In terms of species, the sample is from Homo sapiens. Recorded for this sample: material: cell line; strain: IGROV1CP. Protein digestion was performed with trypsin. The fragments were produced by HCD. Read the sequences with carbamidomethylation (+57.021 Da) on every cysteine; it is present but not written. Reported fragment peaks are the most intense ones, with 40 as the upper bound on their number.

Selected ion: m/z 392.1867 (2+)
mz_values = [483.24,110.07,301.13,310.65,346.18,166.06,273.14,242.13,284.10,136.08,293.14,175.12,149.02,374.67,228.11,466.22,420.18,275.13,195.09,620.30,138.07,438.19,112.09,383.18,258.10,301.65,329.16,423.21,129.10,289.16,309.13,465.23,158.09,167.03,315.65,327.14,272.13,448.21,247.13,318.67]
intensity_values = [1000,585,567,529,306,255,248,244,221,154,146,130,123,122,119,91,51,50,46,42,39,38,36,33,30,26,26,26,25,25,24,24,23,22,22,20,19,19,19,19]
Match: YHHGNR (0.99)
Modifications: none; Elemental formula: C33H46N14O9; Monoisotopic mass: 782.3572 Da; Bonds covered: 5 of 5; Protein match: Prolyl 4-hydroxylase subunit alpha-2 (P4HA2, O15460); Protein's organism: Homo sapiens; Precursor neutral mass: 782.359 Da; Stretches of unproven order: none
Assignments: 175.12 -> y1; 289.16 -> y2; 346.18 -> y3; 483.24 -> y4; 242.13 -> y4++; 620.30 -> y5; 310.65 -> y5++; 301.13 -> b2; 438.19 -> b3; 158.09 -> y1-NH3; 272.13 -> y2-NH3; 329.16 -> y3-NH3; 465.23 -> y4-H2O; 466.22 -> y4-NH3; 420.18 -> b3-H2O; 273.14 -> a2; 195.09 -> internal HG; 247.13 -> internal HH-CO; 275.13 -> internal HH; 309.13 -> internal HGN; 110.07 -> imm H; 112.09 -> imm R-NH3; 136.08 -> imm Y